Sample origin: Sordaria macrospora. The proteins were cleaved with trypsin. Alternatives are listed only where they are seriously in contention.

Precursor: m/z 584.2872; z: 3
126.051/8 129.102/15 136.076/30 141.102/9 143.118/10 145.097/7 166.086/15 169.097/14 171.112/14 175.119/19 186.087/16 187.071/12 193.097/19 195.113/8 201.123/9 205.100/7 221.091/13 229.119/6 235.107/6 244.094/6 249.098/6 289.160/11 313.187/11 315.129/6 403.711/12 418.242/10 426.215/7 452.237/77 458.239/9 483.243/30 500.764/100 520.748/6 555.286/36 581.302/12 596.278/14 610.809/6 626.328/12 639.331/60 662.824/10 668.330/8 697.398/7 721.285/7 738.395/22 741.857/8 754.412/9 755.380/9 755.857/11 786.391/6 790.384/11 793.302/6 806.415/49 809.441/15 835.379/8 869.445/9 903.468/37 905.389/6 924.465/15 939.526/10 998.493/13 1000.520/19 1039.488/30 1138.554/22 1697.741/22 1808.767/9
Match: GAIGEGQVDDAVGVGHGGR 0.98
Formula: C71H115N25O27 | Monoisotopic mass: 1749.8394 Da | Precursor error: +0.2 ppm | Intensity explained: 26% | Bonds covered: 10 of 18 | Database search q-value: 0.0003 | Protein's organism: Sordaria macrospora | Neutral mass: 1749.840 Da | Stretches of unproven order: G1-Q7, G13-V14
Explained peaks:
m/z 175.119: y1
m/z 205.100: y4-NH3^2
m/z 244.094: int(GEG)
m/z 289.160: y3
m/z 313.187: int(VGVG)
m/z 315.129: int(EGQ)
m/z 426.215: y4
m/z 483.243: y5
m/z 596.278: b7-NH3
m/z 639.331: y7
m/z 738.395: y8
m/z 809.441: y9
m/z 924.465: y10
m/z 1039.488: y11
m/z 1138.554: y12